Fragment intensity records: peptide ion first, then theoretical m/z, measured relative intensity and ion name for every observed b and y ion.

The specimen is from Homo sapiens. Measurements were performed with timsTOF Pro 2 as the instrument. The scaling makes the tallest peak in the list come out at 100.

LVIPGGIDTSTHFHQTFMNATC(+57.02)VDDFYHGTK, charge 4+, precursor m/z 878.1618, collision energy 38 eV
671.790/100 <y11²⁺>;
434.203/93 <y7²⁺>;
764.330/82 <y13²⁺>;
326.244/71 <b3>;
1453.168/69 <b26²⁺>;
213.160/63 <b2>;
707.309/62 <y12²⁺>;
1017.938/60 <y17²⁺>;
541.251/58 <y9²⁺>;
442.241/50 <y4>;
1160.001/44 <y19²⁺>;
621.266/43 <y10²⁺>;
1342.573/42 <y11>;
1049.015/41 <b19²⁺>;
605.304/40 <y5>;
1086.467/38 <y18²⁺>;
982.427/37 <y8>;
1084.533/36 <b20²⁺>;
650.424/24 <b7>;
1081.495/23 <y9>;
1241.526/22 <y10>;
867.400/18 <y7>;
752.373/17 <y6>;
1527.653/9 <y13>

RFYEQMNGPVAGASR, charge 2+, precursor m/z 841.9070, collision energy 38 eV
596.283/100 <b4>;
657.368/96 <y7>;
1293.604/78 <b11>;
1087.531/74 <y11>;
1216.574/59 <y12>;
969.425/14 <b7>

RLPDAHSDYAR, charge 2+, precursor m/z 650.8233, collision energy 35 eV
819.374/100 <y7>;
482.272/91 <b4>;
409.219/72 <y3>;
1031.454/56 <y9>;
690.368/54 <b6>;
611.278/41 <y5>;
553.309/38 <b5>;
270.192/32 <b2>;
1126.528/25 <b10>;
892.427/25 <b8>;
777.400/24 <b7>;
524.246/23 <y4>;
1055.490/23 <b9>;
934.401/14 <y8>;
1144.538/13 <y10>;
748.337/12 <y6>

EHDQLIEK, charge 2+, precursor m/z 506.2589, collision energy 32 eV
510.194/100 <b4>;
267.109/56 <b2>;
276.155/55 <y2>;
382.136/52 <b3>;
736.362/42 <b6>;
502.324/40 <y4>;
389.239/36 <y3>;
623.278/31 <b5>;
745.409/30 <y6>;
630.382/23 <y5>;
882.468/22 <y7>

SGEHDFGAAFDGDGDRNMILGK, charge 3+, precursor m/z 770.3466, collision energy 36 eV
872.353/100 <b9>;
502.271/89 <y9²⁺>;
645.809/89 <y12²⁺>;
1082.990/83 <y20²⁺>;
411.162/74 <b4>;
1306.497/59 <b13>;
673.258/44 <b6>

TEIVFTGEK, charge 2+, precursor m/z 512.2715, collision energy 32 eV
333.177/100 <y3>;
231.098/75 <b2>;
581.293/71 <y5>;
793.445/69 <y7>;
434.225/52 <y4>;
680.361/51 <y6>;
344.182/47 <b3>;
922.488/16 <y8>

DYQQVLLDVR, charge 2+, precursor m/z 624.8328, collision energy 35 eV
842.509/100 <y7>;
274.187/90 <y2>;
389.214/72 <y3>;
502.298/69 <y4>;
535.215/61 <b4>;
714.451/51 <y6>;
970.568/46 <y8>;
615.382/35 <y5>

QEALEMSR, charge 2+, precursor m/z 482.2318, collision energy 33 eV
635.318/100 <y5>;
835.398/76 <y7>;
393.191/57 <y3>;
262.151/52 <y2>;
789.345/52 <b7>;
706.355/48 <y6>;
442.230/40 <b4>;
522.234/36 <y4>

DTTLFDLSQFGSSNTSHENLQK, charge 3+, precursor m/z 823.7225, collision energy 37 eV
318.130/100 <b3>;
651.308/99 <y12²⁺>;
502.298/84 <y4>;
578.282/81 <b5>;
724.842/81 <y13²⁺>;
1019.977/74 <y18²⁺>;
946.443/69 <y17²⁺>;
1076.519/69 <y19²⁺>;
832.387/64 <y15²⁺>;
1301.608/58 <y12>;
579.281/57 <y10²⁺>;
217.082/56 <b2>;
1448.676/53 <y13>;
622.797/49 <y11²⁺>;
1021.484/38 <b9>;
431.214/36 <b4>;
631.341/32 <y5>;
1127.043/25 <y20²⁺>;
1157.555/24 <y10>;
1244.587/23 <y11>

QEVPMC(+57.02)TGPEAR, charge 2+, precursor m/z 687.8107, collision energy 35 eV
258.108/100 <b2>;
790.351/72 <y7>;
357.177/65 <b3>;
1000.423/65 <b9>;
1018.444/47 <y9>;
921.392/25 <y8>;
529.273/23 <y5>

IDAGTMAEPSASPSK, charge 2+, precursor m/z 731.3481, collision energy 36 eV
331.198/100 <y3>;
873.431/84 <y9>;
1004.472/43 <y10>;
458.225/41 <b5>;
802.394/37 <y8>;
673.352/33 <y7>;
1233.578/30 <y13>;
1348.605/23 <y14>;
1162.541/18 <y12>

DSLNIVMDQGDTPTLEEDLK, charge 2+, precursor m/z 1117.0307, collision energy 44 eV
543.277/100 <b5>;
1460.675/83 <y13>;
260.197/76 <y2>;
642.346/76 <b6>;
1289.568/70 <b12>;
504.266/65 <y4>;
1016.472/60 <b9>;
1045.541/60 <y9>;
944.494/57 <y8>;
773.386/53 <b7>;
375.224/50 <y3>;
1217.590/50 <y11>;
1345.648/46 <y12>;
633.309/44 <y5>;
1690.784/41 <y15>;
430.193/33 <b4>;
746.393/31 <y6>;
888.413/27 <b8>;
1487.668/24 <b14>